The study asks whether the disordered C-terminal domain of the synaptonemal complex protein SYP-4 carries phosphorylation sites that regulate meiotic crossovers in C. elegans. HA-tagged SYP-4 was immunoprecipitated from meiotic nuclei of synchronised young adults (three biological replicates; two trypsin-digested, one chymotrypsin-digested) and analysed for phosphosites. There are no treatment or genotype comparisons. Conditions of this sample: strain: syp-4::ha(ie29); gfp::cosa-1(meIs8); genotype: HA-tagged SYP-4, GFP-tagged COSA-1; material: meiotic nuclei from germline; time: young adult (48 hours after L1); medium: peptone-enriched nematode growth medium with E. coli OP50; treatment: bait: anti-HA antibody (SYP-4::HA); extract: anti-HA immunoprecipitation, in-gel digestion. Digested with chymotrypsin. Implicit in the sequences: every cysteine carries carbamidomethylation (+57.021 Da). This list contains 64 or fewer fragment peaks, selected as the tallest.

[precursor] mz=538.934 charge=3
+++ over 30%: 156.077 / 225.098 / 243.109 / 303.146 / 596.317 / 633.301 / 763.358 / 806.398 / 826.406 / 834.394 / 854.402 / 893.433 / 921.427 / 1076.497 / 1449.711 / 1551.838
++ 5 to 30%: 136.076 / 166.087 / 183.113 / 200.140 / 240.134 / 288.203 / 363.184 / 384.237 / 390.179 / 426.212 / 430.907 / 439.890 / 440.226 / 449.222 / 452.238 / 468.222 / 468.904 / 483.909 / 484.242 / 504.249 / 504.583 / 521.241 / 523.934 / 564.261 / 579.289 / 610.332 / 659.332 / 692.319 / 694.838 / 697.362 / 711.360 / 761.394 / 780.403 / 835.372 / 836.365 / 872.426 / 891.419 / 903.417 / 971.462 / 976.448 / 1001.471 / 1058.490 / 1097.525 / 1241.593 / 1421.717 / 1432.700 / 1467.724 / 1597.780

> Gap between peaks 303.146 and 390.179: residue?
With a residue mass of 87.032, serine (S) matches the gap of 87.033.

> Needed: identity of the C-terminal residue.
Phenylalanine [F].

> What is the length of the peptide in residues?
A total of 13 residues.

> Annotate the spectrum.
166.087  y1 +F
303.146  y2 +H
390.179  y3 +S
633.301  y5 +DK
761.394  y6 +K
384.237  b3 +NLR
596.317  b5 +PD
363.184  b6²⁺ +E
854.402  b7 +E
1097.525  b9 +KD
1449.711  b12 +KSH
872.426  y7-H2O
1001.471  y8-H2O
579.289  b5-NH3
200.140  a2
826.406  a7
1421.717  a12
468.222  int(DKSH)

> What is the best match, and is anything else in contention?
{"NLRPDEEKDKSHF": "99%"}

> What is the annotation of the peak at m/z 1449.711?
The signal at m/z 1449.711 corresponds to b12, namely the first 12 residues (NLRPDEEKDKSH), charge 1+.